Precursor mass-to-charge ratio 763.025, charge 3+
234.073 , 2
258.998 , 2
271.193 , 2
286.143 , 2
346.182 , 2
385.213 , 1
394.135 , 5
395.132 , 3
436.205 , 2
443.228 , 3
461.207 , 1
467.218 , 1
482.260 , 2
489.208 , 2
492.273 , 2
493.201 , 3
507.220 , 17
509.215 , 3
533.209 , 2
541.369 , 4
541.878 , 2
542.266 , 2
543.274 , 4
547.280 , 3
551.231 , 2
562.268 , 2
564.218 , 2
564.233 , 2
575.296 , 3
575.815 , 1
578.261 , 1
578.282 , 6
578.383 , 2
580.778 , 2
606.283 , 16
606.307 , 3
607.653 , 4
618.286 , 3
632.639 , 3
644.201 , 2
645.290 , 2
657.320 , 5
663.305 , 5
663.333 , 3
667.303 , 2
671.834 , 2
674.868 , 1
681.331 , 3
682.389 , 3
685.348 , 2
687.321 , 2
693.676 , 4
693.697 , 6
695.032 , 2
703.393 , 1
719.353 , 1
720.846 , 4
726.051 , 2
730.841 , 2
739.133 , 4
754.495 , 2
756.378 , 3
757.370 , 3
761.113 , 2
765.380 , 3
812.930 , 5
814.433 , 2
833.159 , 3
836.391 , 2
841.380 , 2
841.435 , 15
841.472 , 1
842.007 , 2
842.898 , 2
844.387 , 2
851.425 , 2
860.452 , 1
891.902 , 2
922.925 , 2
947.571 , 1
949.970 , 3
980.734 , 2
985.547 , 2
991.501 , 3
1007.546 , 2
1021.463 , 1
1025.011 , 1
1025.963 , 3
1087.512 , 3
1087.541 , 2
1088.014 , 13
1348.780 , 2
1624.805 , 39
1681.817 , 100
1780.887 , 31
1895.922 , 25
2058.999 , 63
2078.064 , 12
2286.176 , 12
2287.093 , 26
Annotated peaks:
* 541.369 = y4
* 482.260 = y8^2
* 575.296 = y10^2
* 720.846 = y12^2
* 1624.805 = y14
* 1681.817 = y15
* 1780.887 = y16
* 1895.922 = y17
* 632.639 = y17^3
* 2058.999 = y18
* 1087.512 = y19^2
* 507.220 = b4
* 606.283 = b5
* 663.305 = b6
* 1021.463 = y18-NH3^2
* 489.208 = b4-H2O
* 645.290 = b6-H2O
* 757.370 = parent-NH3^3
* 2287.093 = parent
* 493.201 = int. DYDV
Peptide: LDYDVGPSQYGESYGDRIPR
Confidence in the match: high
Modified residues: none | Molecular formula: C100H147N27O35 | Monoisotopic mass: 2286.0553 Da | Explained intensity: 60% | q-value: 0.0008 | Observed mass: 2286.053 Da | Order taken from the database: P7-S8, Q9-Y10, G11-E12, S13-D16, R17-R20

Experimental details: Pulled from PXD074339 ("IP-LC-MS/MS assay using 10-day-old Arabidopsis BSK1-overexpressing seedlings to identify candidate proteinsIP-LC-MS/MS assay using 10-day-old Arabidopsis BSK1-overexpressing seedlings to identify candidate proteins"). Organism of origin: Arabidopsis thaliana. Conditions of this sample: material: seedlings; time: 10 days; extract: anti-GFP immunoprecipitation. Proteolysis was carried out with trypsin. Spectra from timsTOF Pro, fragmentation method CID.